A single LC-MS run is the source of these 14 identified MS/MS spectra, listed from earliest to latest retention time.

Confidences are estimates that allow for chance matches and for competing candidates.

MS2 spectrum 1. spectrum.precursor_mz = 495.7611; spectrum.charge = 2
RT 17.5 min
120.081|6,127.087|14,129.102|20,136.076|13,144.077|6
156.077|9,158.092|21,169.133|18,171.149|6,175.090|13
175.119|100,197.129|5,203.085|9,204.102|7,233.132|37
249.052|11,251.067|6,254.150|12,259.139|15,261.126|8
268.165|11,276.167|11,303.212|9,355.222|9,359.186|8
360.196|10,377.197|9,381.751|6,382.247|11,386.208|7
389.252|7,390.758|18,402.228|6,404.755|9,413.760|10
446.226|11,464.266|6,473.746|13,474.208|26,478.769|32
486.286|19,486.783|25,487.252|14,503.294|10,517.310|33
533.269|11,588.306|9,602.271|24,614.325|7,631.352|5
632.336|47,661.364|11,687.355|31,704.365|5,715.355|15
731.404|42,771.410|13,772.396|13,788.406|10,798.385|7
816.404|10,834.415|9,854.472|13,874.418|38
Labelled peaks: 158.09 [y1-17], 175.09 [a2], 175.12 [y1], 203.09 [b2], 259.14 [y2-17], 276.17 [y2], 359.19 [b3], 386.21 [y6-17(2+)], 389.25 [y3], 446.23 [y7(2+)], 474.21 [b4], 487.25 [prec-17(2+)], 517.31 [y4], 602.27 [b5], 614.33 [y5-18], 632.34 [y5], 715.36 [b6], 771.41 [y6-17], 788.41 [a7], 798.39 [b7-18], 816.40 [b7], 874.42 [y7-17]
Best match: VCRDQITR
Estimated confidence: 90%

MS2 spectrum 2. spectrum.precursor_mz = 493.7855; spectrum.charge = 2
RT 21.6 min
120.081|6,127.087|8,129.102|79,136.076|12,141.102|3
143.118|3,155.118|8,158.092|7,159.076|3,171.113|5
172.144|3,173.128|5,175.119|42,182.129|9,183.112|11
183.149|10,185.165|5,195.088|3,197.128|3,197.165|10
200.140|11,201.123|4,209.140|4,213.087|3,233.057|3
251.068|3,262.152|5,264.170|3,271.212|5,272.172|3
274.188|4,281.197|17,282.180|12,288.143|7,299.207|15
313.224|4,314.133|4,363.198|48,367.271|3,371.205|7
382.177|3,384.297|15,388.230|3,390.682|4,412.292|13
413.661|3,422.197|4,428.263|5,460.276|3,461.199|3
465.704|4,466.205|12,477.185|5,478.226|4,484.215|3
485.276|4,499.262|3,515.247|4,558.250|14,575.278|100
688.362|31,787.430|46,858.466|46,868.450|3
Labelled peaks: 143.12 [internal AV-28], 158.09 [y1-17], 171.11 [internal AV], 172.14 [a2], 175.12 [y1], 182.13 [b2-18], 183.11 [b2-17], 200.14 [b2], 213.09 [internal PD], 262.15 [y2], 271.21 [a3], 281.20 [b3-18], 282.18 [b3-17], 288.14 [y5(2+)], 299.21 [b3], 314.13 [internal PDT], 363.20 [y3], 384.30 [a4], 412.29 [b4], 461.20 [y4-17], 478.23 [y4], 485.28 [prec-17(2+)], 558.25 [y5-17], 575.28 [y5], 688.36 [y6], 787.43 [y7], 858.47 [y8]
Best match: KAVIPDTSR
Estimated confidence: 99%
Order not shown by the fragments: none

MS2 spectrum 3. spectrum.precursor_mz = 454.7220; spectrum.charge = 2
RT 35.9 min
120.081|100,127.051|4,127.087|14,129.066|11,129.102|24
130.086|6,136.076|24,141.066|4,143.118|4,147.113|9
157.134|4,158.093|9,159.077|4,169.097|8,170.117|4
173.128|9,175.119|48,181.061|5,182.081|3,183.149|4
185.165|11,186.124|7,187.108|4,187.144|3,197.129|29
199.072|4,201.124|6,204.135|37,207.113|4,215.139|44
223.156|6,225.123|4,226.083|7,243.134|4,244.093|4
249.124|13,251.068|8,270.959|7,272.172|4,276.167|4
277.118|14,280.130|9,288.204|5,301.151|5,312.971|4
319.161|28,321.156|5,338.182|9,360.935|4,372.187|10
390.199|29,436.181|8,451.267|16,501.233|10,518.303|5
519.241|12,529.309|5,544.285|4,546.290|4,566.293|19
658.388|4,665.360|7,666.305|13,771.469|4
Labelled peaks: 120.08 [F immonium], 129.10 [y1-18], 130.09 [y1-17], 147.11 [y1], 215.14 [a2], 225.12 [b2-18], 243.13 [b2], 372.19 [b3-18], 390.20 [b3], 501.23 [b4-18], 519.24 [b4], 666.31 [y5]
Best match: EIFEDQK
Estimated confidence: 90%
Order not shown by the fragments: E1-I2, D5-Q6

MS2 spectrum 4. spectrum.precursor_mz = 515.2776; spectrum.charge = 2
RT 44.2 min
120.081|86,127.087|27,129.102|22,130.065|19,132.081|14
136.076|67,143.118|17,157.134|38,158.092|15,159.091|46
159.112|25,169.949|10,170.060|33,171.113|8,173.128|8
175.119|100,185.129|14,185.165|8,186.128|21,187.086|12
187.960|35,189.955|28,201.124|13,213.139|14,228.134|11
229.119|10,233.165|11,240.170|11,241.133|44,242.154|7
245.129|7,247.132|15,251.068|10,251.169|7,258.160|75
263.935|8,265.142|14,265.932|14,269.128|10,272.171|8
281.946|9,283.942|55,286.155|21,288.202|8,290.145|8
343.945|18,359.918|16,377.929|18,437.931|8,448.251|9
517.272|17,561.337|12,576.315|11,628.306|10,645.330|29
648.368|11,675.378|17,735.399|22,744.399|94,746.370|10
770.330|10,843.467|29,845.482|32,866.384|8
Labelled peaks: 158.09 [y1-17], 159.09 [W immonium], 175.12 [y1], 258.16 [a2], 286.16 [b2], 290.15 [y2], 517.27 [y4], 628.31 [y5-17], 645.33 [y5], 744.40 [y6], 843.47 [y7]
Best match: WVVQQVDR
Estimated confidence: 99%
Order not shown by the fragments: Q5-V6
Probably mixed in: SGFSSISVSR/2 at m/z 513.76, with 448.25 [y4], 561.34 [y5], 648.37 [y6], 735.40 [y7]

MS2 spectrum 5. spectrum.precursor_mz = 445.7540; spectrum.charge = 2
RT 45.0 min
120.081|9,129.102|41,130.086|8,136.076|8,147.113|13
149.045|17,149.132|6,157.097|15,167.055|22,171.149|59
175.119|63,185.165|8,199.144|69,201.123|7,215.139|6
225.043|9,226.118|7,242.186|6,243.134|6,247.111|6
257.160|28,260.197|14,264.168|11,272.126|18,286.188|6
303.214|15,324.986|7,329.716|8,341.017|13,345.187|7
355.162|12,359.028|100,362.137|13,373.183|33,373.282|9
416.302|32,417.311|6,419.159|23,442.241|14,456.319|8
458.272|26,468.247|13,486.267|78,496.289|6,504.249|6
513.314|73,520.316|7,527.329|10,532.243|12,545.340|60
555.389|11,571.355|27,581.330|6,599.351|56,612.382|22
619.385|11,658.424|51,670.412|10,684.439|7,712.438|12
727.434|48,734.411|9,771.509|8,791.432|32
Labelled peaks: 129.10 [a2], 130.09 [y1-17], 147.11 [y1], 157.10 [b2], 242.19 [y2-18], 260.20 [y2], 272.13 [b3], 373.28 [y3], 456.32 [y4-64], 520.32 [y4], 555.39 [y5-64], 619.39 [y5], 670.41 [y6-64], 727.43 [y7-64], 734.41 [y6], 791.43 [y7]
Best match: VGDVM(ox)ILK
Estimated confidence: 90%
Order not shown by the fragments: none

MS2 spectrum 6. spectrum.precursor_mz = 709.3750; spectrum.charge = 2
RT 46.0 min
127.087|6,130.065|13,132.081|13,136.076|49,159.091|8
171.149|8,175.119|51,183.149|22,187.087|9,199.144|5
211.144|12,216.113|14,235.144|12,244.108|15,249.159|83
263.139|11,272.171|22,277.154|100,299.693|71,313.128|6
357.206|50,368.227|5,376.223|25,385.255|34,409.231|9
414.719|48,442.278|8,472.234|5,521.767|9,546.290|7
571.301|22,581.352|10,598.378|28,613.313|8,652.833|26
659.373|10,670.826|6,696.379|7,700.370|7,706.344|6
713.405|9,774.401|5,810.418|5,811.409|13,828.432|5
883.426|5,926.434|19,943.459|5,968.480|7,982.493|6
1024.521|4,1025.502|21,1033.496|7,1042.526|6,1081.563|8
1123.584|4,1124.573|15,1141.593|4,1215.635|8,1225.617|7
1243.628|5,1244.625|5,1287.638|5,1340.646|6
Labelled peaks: 136.08 [Y immonium], 171.15 [internal VV-28], 175.12 [y1], 183.15 [internal PL-28], 199.14 [internal VV], 211.14 [internal PL], 235.14 [internal YV-28], 249.16 [a2], 263.14 [internal YV], 277.15 [b2], 357.21 [y6(2+)], 368.23 [y3-17], 376.22 [b3], 385.26 [y3], 414.72 [y7(2+)], 472.23 [y8(2+)], 521.77 [y9(2+)], 571.30 [y10(2+)], 581.35 [y5-17], 598.38 [y5], 613.31 [b11-18(2+)], 652.83 [y11(2+)], 696.38 [y6-17], 700.37 [prec-18(2+)], 713.41 [y6], 810.42 [y7-18], 811.41 [y7-17], 828.43 [y7], 926.43 [y8-17], 943.46 [y8], 1024.52 [y9-18], 1025.50 [y9-17], 1033.50 [b9], 1042.53 [y9], 1123.58 [y10-18], 1124.57 [y10-17], 1141.59 [y10], 1215.64 [a11], 1225.62 [b11-18], 1243.63 [b11], 1244.63 [b11 13C], 1287.64 [y11-17]
Best match: IYVVDDDGRPLR
Estimated confidence: 99%
Order not shown by the fragments: G8-R9, P10-L11

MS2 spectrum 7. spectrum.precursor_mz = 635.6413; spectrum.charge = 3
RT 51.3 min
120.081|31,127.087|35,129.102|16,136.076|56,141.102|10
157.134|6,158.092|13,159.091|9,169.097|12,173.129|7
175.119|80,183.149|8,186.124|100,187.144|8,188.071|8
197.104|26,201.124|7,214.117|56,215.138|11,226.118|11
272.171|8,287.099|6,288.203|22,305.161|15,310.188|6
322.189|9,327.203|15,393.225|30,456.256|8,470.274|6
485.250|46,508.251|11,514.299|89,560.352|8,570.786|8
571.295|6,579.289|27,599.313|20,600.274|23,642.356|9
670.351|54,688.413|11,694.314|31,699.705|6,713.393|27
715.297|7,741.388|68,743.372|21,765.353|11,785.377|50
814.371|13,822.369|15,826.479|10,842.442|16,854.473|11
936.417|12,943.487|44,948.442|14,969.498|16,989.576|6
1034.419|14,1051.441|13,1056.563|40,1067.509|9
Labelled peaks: 120.08 [F immonium], 158.09 [y1-17], 175.12 [y1], 287.10 [internal DNG], 305.16 [y2-17], 322.19 [y2], 393.23 [y3], 470.27 [b4], 485.25 [b9(2+)], 508.25 [y4], 570.79 [b11(2+)], 579.29 [y5], 599.31 [b5], 642.36 [a6], 670.35 [b6], 694.31 [y6], 713.39 [a7], 741.39 [b7], 765.35 [y7], 822.37 [y8], 826.48 [a8], 854.47 [b8], 936.42 [y9], 969.50 [b9], 1034.42 [y10-17], 1051.44 [y10]
Best match: RALEEAAIDNGADADAFR
Estimated confidence: 99%
Order not shown by the fragments: R1-E4

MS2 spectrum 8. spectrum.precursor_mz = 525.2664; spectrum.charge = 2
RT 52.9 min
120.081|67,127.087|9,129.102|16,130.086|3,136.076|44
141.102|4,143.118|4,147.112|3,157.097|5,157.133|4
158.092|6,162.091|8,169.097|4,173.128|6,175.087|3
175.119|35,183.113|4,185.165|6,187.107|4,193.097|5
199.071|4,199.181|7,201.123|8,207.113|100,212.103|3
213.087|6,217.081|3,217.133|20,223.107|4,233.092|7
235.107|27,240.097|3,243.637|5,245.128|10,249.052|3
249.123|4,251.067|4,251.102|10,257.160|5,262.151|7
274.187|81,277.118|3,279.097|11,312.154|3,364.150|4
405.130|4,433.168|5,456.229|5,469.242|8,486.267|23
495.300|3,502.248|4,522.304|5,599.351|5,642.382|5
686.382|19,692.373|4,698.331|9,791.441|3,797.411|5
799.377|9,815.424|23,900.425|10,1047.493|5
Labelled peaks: 120.08 [F immonium], 158.09 [y1-17], 173.13 [internal SI-28], 175.12 [y1], 183.11 [internal SI-18], 199.07 [internal ES-18], 201.12 [internal SI], 207.11 [a2], 213.09 [internal PD], 217.08 [internal ES], 235.11 [b2], 243.64 [y4(2+)], 249.12 [internal FE-28], 257.16 [y2-17], 274.19 [y2], 277.12 [internal FE], 312.15 [internal PDV], 364.15 [b3], 433.17 [b4-18], 469.24 [y4-17], 486.27 [y4], 599.35 [y5], 686.38 [y6], 797.41 [y7-18], 815.42 [y7]
Best match: SFESIPDVR
Estimated confidence: 99%
Order not shown by the fragments: S1-F2, P6-D7
Probably mixed in: YDFPFTTGGQGHSR/3 at m/z 523.91, with 262.15 [y2], 279.10 [b2], 456.23 [y4], 698.33 [y7], 799.38 [y8], 900.43 [y9], 1047.49 [y10]

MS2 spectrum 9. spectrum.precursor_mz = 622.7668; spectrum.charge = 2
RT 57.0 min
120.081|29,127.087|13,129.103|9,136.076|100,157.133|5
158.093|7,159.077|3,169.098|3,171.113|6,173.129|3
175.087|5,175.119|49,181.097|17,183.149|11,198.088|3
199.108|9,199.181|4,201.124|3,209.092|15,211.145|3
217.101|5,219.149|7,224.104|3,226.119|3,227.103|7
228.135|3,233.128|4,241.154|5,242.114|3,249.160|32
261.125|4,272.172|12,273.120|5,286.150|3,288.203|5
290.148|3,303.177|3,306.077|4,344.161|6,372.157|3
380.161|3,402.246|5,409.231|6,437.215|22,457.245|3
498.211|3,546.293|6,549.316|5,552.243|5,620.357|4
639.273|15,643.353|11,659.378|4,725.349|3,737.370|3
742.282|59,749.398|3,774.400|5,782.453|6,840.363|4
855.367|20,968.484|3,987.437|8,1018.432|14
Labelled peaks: 120.08 [F immonium], 136.08 [Y immonium], 158.09 [y1-17], 175.12 [y1], 199.11 [a2], 209.09 [b2-18], 217.10 [internal IC], 227.10 [b2], 233.13 [internal PY-28], 261.13 [internal PY], 273.12 [y2-17], 290.15 [y2], 306.08 [internal CSD], 372.16 [b3-18], 437.22 [y3], 552.24 [y4], 639.27 [y5], 742.28 [y6], 855.37 [y7], 1018.43 [y8]
Best match: EPYICSDFDR
Estimated confidence: 90%

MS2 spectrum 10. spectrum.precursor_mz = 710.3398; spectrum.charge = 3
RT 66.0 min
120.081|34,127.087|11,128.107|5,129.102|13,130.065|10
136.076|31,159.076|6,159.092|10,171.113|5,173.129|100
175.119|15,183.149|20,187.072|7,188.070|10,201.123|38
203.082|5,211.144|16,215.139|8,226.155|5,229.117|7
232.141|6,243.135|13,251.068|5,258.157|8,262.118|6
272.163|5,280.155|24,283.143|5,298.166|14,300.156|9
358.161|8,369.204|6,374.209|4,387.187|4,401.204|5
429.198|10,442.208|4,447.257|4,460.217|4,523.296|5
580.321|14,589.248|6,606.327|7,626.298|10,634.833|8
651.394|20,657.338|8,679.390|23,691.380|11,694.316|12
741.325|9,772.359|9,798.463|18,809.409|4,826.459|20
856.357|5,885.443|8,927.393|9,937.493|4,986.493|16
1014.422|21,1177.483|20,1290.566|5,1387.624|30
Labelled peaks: 136.08 [Y immonium], 159.08 [internal SA], 171.11 [internal VA], 173.13 [a2], 175.12 [y1], 183.15 [internal LP-28], 187.07 [internal AD], 201.12 [b2], 211.14 [internal LP], 215.14 [internal LE-28], 229.12 [internal DL], 232.14 [y2], 243.14 [internal LE], 272.16 [b3], 300.16 [internal ADL], 358.16 [internal DLE], 369.20 [y3], 374.21 [internal PLY], 387.19 [b4], 429.20 [internal ADLE], 589.25 [y10(2+)], 626.30 [y5], 694.32 [y12(2+)], 741.33 [y6], 856.36 [y7], 927.39 [y8], 1014.42 [y9], 1177.48 [y10], 1290.57 [y11], 1387.62 [y12]
Best match: TVADLELPLYSADDQEHGR
Estimated confidence: 99%
Order not shown by the fragments: T1-V2, L5-L7, Q15-E16

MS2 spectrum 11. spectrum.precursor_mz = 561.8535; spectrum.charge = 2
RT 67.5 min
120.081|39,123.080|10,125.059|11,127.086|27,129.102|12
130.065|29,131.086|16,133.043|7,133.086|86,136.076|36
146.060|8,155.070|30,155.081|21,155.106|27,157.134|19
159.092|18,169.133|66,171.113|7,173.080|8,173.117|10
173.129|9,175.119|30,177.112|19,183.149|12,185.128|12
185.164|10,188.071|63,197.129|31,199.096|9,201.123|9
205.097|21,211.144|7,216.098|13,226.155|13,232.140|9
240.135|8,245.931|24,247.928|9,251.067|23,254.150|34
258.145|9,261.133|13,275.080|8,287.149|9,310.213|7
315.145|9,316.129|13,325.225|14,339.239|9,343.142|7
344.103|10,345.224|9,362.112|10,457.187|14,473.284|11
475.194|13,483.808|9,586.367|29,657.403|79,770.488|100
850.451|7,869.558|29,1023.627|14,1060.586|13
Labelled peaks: 129.10 [a2], 175.12 [y1], 226.16 [a3], 232.14 [y2], 254.15 [b3], 310.21 [internal PVL], 345.22 [y3], 473.28 [y4], 483.81 [y9(2+)], 586.37 [y5], 657.40 [y6], 770.49 [y7], 869.56 [y8], 1023.63 [y10]
Best match: VGPVLALQLGR
Estimated confidence: 99%
Order not shown by the fragments: none

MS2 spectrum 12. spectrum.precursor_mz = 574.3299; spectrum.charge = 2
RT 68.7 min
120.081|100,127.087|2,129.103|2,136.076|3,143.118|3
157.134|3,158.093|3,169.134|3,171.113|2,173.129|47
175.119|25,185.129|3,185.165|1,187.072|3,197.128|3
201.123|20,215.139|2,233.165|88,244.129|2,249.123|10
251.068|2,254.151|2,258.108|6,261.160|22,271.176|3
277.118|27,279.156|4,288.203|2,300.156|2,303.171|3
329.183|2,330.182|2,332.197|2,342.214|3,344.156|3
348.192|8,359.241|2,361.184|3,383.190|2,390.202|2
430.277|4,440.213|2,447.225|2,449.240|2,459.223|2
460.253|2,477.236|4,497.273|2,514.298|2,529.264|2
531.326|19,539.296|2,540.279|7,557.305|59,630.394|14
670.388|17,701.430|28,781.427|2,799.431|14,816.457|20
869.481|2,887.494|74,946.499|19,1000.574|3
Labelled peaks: 120.08 [F immonium], 143.12 [internal AV-28], 157.13 [internal IA-28], 158.09 [y1-17], 171.11 [internal AV], 175.12 [y1], 185.13 [internal IA], 187.07 [internal AD], 233.17 [a2], 244.13 [internal TAA], 258.11 [internal ADA], 261.16 [b2], 271.18 [y2-17], 288.20 [y2], 300.16 [internal IAD], 332.20 [b3], 342.21 [y3-17], 359.24 [y3], 430.28 [y4], 447.23 [b4], 514.30 [y5-17], 531.33 [y5], 630.39 [y6], 701.43 [y7], 799.43 [y8-17], 816.46 [y8], 869.48 [y9-18], 887.49 [y9], 1000.57 [y10]
Best match: FIADAVTAALR
Estimated confidence: 99%
Order not shown by the fragments: none
Probably mixed in: SLFEIPVGER/2 at m/z 573.81, with 201.12 [b2], 348.19 [b3], 361.18 [y3], 460.25 [y4], 477.24 [b4], 557.31 [y5], 670.39 [y6], 946.50 [y8]

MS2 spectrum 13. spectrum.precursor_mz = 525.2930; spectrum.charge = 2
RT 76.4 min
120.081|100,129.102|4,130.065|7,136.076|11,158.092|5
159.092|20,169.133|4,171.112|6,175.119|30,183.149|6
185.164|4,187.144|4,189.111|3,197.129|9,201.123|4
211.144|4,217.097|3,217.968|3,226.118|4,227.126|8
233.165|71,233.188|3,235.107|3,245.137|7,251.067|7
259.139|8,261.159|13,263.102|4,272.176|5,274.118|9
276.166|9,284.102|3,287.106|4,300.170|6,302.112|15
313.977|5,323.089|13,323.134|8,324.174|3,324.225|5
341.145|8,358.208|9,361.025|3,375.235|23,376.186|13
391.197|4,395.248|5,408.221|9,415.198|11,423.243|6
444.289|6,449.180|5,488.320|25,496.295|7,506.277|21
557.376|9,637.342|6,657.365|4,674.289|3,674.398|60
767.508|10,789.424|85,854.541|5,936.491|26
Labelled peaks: 120.08 [F immonium], 158.09 [y1-17], 159.09 [W immonium], 175.12 [y1], 201.12 [internal VT], 233.17 [a2], 235.11 [internal FD-28], 259.14 [y2-17], 261.16 [b2], 263.10 [internal FD], 272.18 [internal WI-28], 274.12 [internal DW-28], 276.17 [y2], 300.17 [internal WI], 302.11 [internal DW], 358.21 [y3-17], 375.24 [y3], 376.19 [b3], 415.20 [internal DWI], 449.18 [internal FDW], 488.32 [y4], 657.37 [y5-17], 674.40 [y5], 789.42 [y6], 936.49 [y7]
Best match: LFDWIVTR
Estimated confidence: 99%
Order not shown by the fragments: none

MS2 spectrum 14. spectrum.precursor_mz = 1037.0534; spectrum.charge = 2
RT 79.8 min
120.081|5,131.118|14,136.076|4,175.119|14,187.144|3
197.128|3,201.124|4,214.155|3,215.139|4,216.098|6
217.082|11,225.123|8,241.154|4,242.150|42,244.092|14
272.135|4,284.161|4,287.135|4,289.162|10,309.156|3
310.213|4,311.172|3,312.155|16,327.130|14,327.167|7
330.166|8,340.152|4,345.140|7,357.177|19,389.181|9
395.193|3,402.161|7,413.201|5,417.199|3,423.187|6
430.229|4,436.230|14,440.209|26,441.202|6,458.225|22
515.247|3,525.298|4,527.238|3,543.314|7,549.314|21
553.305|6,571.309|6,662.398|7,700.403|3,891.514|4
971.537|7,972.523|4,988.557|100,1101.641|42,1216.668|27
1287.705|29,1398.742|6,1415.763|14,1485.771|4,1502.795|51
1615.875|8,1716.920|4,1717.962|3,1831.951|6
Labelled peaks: 120.08 [F immonium], 175.12 [y1], 187.14 [internal TI-28], 197.13 [internal TI-18], 201.12 [internal IS], 214.16 [a2], 215.14 [internal TI], 216.10 [internal SQ], 217.08 [internal DT], 225.12 [b2-17], 242.15 [b2], 244.09 [internal QD], 272.14 [y2-17], 287.14 [internal SQA], 289.16 [y2], 309.16 [internal PTQ-18], 312.16 [internal DTI-18], 327.13 [internal QDT-18], 327.17 [internal PTQ], 330.17 [internal DTI], 340.15 [b3-17], 345.14 [internal QDT], 357.18 [b3], 402.16 [internal SQAD], 417.20 [internal DTIS], 430.23 [a4], 436.23 [y3], 440.21 [b4-18], 441.20 [b4-17], 458.23 [b4], 543.31 [a5], 549.31 [y4], 571.31 [b5], 662.40 [y5], 700.40 [internal PTQILF], 971.54 [y8-17], 988.56 [y8], 1101.64 [y9], 1216.67 [y10], 1287.71 [y11], 1398.74 [y12-17], 1415.76 [y12], 1485.77 [y13-17], 1502.80 [y13], 1615.88 [y14], 1716.92 [y15], 1831.95 [y16]
Best match: LQDTISQADIPTQILFNR
Estimated confidence: 99%
Order not shown by the fragments: L1-Q2, P11-Q13

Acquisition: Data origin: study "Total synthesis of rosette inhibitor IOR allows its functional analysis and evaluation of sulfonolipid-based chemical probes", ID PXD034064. The study examines the function and protein binding partners of the bacterial sulfonolipid IOR-1A, an inhibitor of rosette formation in the choanoflagellate Salpingoeca rosetta. Synthetic photoaffinity IOR probes were applied to live cells or lysates of S. rosetta and of the bacteria Algoriphagus machipongonensis and Echinicola pacifica. After UV crosslinking, probe-bound proteins were enriched and identified by chemical proteomics. Protein digestion was performed with trypsin.